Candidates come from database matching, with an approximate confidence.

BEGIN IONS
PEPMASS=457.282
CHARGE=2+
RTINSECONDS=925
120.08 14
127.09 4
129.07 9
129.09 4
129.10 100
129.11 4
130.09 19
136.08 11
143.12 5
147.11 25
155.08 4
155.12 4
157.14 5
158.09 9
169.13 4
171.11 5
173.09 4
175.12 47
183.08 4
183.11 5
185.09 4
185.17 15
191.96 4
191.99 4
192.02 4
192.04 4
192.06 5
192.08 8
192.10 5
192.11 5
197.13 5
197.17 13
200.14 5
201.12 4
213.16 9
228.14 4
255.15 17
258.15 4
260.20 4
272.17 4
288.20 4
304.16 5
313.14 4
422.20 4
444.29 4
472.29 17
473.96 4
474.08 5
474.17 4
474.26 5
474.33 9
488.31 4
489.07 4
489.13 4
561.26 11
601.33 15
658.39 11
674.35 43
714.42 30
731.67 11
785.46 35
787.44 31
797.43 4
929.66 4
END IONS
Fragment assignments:
  175.12 y1+
  272.17 y2+
  472.29 y4+
  601.33 y5+
  714.42 y6+
  785.46 y7+
  200.14 b2+
  158.09 y1-NH3+
  255.15 y2-NH3+
  228.14 y4-NH3++
  183.11 b2-NH3+
  129.11 imm(R)
Peptide call: KALEISPR [0.99]
Modified residues: none | Matched intensity: 28% | Backbone bonds with an ion: 6 of 7 | From protein: Structure-specific endonuclease subunit SLX4 (SLX4, Q8IY92) | Location: 1180-1187 | Taxon: Homo sapiens | Order not fixed by the main ion series: I5-S6

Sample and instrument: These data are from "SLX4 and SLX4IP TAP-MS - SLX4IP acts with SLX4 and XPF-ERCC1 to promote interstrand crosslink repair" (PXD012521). Species of origin: Homo sapiens. Experimental condition: strain: HEK293T; material: cells; treatment: mitomycin C; dose: 100 ng/ml; time: 24 h; extract: tandem affinity purification (streptavidin and S-protein beads). Protease used: trypsin. Setup: Q Exactive, HCD.